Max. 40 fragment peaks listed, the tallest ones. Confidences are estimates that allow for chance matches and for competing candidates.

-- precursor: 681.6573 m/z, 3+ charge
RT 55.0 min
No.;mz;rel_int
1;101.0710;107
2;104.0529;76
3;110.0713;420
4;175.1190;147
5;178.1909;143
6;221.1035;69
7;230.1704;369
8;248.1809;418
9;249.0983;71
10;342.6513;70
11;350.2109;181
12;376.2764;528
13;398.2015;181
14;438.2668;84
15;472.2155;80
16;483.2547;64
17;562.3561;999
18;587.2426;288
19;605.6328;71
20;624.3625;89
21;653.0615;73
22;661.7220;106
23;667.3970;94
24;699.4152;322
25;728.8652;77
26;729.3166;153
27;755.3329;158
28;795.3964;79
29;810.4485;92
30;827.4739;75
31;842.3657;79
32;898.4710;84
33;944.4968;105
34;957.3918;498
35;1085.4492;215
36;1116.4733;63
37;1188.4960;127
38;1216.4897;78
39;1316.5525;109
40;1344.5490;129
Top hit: (+42.01)-ADSRDPASDQMQHWK(+229.16) (prob. 0.99)
Modified residues: acetylation on the N-terminus and a TMT 6/10/11-plex tag on K15; Monoisotopic mass: 2041.9479 Da; Precursor error: +1.1 ppm; Matched intensity: 72%; Bond coverage: 12 of 14; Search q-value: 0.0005; Protein's organism: Homo sapiens; Neutral mass: 2041.950 Da; Stretches of unproven order: A1-D2, S3-R4
Assigned peaks: y(1) 376.2764; y(2) 562.3561; y(3) 699.4152; y(3)++ 350.2109; y(4) 827.4739; y(10)++ 728.8652; y(13)+++ 605.6328; b(4) 472.2155; b(5) 587.2426; b(6)++ 342.6513; b(7) 755.3329; b(8) 842.3657; b(9) 957.3918; b(10) 1085.4492; b(11) 1216.4897; b(12) 1344.5490; y(4)-NH3 810.4485; a(11) 1188.4960; a(12) 1316.5525; Q immonium 101.0710; M immonium 104.0529; H immonium 110.0713; intact tag 230.1704

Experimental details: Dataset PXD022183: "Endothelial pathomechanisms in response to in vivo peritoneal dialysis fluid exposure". The sample is from Homo sapiens. Enzyme used for proteolysis: trypsin. Spectra from Q Exactive, fragmentation method HCD.